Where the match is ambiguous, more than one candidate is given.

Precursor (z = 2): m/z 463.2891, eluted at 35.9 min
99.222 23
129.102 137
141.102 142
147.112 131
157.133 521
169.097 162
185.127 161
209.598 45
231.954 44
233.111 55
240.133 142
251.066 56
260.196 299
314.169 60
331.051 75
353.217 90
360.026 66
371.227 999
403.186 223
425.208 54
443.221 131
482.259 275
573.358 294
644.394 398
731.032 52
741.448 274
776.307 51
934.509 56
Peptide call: AIPAALEIK
Assignment confidence: 0.99
Modified residues: none | Chemical formula: C43H76N10O12 | Mass error: -0.8 ppm | Matched intensity: 81% | Bonds covered: 5 of 8 | Order not fixed by the main ion series: A1-I2, A5-E7
Interpreted peaks: y1 147.112, y2 260.196, y5 573.358, y6 644.394, y7 741.448, y7++ 371.227, b2 185.127, b4 353.217, y1-H2O 129.102, a2 157.133, int. PA-CO 141.102, int. PA 169.097, int. PAA 240.133, int. ALE 314.169, int. PAALE 482.259

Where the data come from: Organism of origin: Mycolicibacterium smegmatis. The sample: material: cells; genotype: CarD-FLAG; treatment: anhydrotetracycline induction; dose: 1 ng/mL anhydrotetracycline; time: stationary phase (24 h); medium: Middlebrook 7H9 with 0.2% glycerol and 0.05% Tween 80; extract: anti-FLAG immunoprecipitation eluate. Protease: trypsin. Run on Orbitrap Fusion Lumos, fragmented with HCD.